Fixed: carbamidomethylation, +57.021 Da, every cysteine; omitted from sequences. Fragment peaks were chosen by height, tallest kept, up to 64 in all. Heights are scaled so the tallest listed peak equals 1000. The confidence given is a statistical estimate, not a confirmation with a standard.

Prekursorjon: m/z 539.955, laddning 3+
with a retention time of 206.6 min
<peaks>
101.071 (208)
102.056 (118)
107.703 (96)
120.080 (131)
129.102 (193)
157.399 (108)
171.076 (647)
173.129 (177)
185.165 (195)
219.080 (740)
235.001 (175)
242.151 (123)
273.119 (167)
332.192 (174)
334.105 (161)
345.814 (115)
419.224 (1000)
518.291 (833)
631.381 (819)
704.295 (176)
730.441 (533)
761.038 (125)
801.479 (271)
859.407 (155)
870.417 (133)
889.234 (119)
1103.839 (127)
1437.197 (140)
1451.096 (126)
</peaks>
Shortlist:
1) DMSIQELAVLVSGQK (confidence 99%)
Monoisotopic mass: 1616.8444 Da | Matched intensity: 68% | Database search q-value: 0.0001 | From protein: Periplakin (PPL, O60437) | Residues: 1742-1756 | Organism: Homo sapiens | Observed mass: 1616.843 Da | Order not shown by the fragments: D1-S3, I4-E6, G13-K15
Fragment ions: 101.071: immonium Q, 102.056: immonium E, 129.102: y(1)-H2O+, 219.080: a(2)+, 242.151: IQ internal, 273.119: SGQ internal, 332.192: y(3)+, 334.105: b(3)+, 419.224: y(4)+, 518.291: y(5)+, 631.381: y(6)+, 704.295: b(6)+, 730.441: y(7)+, 801.479: y(8)+

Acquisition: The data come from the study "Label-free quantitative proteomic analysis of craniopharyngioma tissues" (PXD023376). Material from Homo sapiens was analysed. Label-free proteomic comparison of the two craniopharyngioma subtypes, adamantinomatous (ACP) and papillary (PCP), using frozen tumor tissue. Six ACP and six PCP tumors were each analysed by single-run LC-MS/MS to find subtype-associated protein changes. Recorded for this sample: material: tumor tissue; clinical group: papillary craniopharyngioma. The enzyme used for digestion was trypsin. Mass spectrometer Q Exactive Plus, fragmentation HCD.